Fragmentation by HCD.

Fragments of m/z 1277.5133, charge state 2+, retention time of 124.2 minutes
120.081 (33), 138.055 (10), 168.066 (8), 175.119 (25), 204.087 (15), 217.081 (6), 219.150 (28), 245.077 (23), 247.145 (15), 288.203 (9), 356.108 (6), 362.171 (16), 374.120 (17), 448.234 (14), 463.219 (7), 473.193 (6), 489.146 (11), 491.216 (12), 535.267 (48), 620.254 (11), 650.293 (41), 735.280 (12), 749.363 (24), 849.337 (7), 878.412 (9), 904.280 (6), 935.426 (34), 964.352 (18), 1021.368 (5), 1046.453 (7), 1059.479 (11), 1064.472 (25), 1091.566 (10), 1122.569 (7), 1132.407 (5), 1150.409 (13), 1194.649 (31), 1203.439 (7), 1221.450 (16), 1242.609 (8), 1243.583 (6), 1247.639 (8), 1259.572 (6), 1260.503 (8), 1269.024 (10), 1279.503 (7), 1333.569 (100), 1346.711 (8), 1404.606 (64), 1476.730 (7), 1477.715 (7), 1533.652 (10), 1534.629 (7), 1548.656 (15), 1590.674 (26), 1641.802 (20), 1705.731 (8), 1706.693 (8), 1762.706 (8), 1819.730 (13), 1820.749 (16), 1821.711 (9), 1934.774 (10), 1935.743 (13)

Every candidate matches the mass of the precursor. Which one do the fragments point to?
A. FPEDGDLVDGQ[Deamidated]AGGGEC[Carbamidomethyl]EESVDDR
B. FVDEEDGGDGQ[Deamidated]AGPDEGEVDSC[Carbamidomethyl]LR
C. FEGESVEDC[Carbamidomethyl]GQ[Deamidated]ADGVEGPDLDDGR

B - FVDEEDGGDGQ[Deamidated]AGPDEGEVDSC[Carbamidomethyl]LR.

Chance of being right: 0.99
Explained peaks:
120.081: immonium F
175.119: y_1
217.081: DE-CO internal
219.150: a_2
245.077: DE internal
247.145: b_2
288.203: y_2
356.108: DEE-H2O internal
362.171: b_3
374.120: DEE internal
448.234: y_3
463.219: a_4
489.146: DEED internal
491.216: b_4
535.267: y_4
620.254: b_5
650.293: y_5
735.280: b_6
749.363: y_6
849.337: b_8
878.412: y_7
935.426: y_8
964.352: b_9
1021.368: b_10
1046.453: y_9-H2O
1064.472: y_9
1132.407: b_11-H2O
1150.409: b_11
1203.439: b_12-H2O
1221.450: b_12
1333.569: y_12
1404.606: y_13
1533.652: y_14
1590.674: y_15
1762.706: y_17
1819.730: y_18
1820.749: y_18 13C
1934.774: y_19